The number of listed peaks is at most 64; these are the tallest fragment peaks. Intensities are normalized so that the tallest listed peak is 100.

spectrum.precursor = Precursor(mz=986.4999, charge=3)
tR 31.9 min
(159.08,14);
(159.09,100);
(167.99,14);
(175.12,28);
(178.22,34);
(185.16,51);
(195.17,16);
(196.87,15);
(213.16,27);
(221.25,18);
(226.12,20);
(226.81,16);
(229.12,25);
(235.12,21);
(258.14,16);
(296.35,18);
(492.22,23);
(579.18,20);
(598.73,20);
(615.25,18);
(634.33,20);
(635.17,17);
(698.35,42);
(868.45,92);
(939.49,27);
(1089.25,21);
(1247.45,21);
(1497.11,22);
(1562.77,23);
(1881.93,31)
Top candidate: VLWEALNDGRIDVIATDHAPHTKEEK 60%
Precursor neutral mass: 2956.478 Da
Annotated peaks:
ion	m/z
imm. W	159.09
a(2)	185.16
b(2)	213.16
ID internal	229.12
PH internal	235.12
y(2)-H2O	258.14
y(5)	634.33
y(7)	868.45
y(8)	939.49
b(17)	1881.93

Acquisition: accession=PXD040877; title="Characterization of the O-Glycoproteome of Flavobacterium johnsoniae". The sample analysed here came from Flavobacterium johnsoniae UW101. Sample conditions: strain: UW101; material: soluble fraction; extract: SDS-PAGE gel bands, trypsin digest. The digesting enzyme was trypsin. Spectrometer: Orbitrap Fusion Lumos.